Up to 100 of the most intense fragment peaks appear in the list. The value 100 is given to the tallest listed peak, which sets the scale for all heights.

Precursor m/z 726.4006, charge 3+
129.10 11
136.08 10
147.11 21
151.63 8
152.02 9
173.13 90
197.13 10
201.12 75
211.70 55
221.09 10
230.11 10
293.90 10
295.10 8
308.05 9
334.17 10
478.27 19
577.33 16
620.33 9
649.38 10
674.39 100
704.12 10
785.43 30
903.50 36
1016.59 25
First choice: SLIGYLEQTGVLTQPVSMLK, probability 90%
Precursor mass error: -0.6 ppm
Explained intensity: 79%
Cleavages seen: 7 of 19
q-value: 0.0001
Organism: Bacillus subtilis
Labelled peaks: y6 = 674.39; a2 = 173.13; b2 = 201.12; y8 = 903.50; y7-NH3 = 785.43; y9 = 1016.59; y1 = 147.11; y4 = 478.27; y5 = 577.33; y1-H2O = 129.10; int QT = 230.11; int GY = 221.09; imm Y = 136.08; int IGY = 334.17; int PV = 197.13

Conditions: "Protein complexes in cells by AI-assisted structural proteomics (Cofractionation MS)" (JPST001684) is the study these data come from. Biological source: Bacillus subtilis subsp. subtilis str. 168. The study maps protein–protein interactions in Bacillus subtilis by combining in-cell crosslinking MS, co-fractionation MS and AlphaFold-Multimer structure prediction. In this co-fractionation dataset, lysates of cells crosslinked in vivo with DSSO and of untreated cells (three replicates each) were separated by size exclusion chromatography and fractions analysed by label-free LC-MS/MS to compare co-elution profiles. The proteins were cleaved with trypsin. Acquisition instrument: Q Exactive.